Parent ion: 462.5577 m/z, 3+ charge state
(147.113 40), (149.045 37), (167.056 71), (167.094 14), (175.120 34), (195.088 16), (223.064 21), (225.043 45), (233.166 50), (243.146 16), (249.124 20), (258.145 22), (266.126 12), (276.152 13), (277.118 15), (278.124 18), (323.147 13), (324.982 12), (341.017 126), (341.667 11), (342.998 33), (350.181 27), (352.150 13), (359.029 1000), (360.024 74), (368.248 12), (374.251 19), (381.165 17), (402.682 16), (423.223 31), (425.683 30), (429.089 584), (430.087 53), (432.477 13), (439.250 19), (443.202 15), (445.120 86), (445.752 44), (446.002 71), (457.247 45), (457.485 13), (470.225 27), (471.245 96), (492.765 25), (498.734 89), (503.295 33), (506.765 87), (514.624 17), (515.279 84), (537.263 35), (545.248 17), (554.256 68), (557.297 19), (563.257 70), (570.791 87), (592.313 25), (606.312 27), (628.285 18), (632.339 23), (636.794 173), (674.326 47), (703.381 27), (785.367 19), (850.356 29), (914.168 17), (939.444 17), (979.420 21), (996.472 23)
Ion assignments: 147.113 [y1 +K], 276.152 [y2 +E], 423.223 [y3 +F], 537.263 [y4 +N], 674.326 [y5 +H], 939.444 [y7 +HQ], 470.225 [y7 2+], 996.472 [y8 +G], 498.734 [y8 2+], 563.257 [y9 2+ +E], 636.794 [y10 2+ +F], 258.145 [y2-H2O], 785.367 [y6-NH3], 554.256 [y9-H2O 2+], 628.285 [y10-NH3 2+], 243.146 [b2-H2O], 233.166 [a2]
Hits:
- IFEGHQHNFEK | 99%
Modifications: none | Elemental formula: C63H88N18O18 | Calculated mass: 1384.6524 Da | Error: -0.8 ppm | Neutral mass: 1384.651 Da

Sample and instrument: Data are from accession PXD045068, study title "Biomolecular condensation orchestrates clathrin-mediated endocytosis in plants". The sample under study is from Arabidopsis thaliana. Sample conditions: strain: PSB-D; material: cell suspension culture. Cleaved with trypsin. MS/MS acquired on Q Exactive.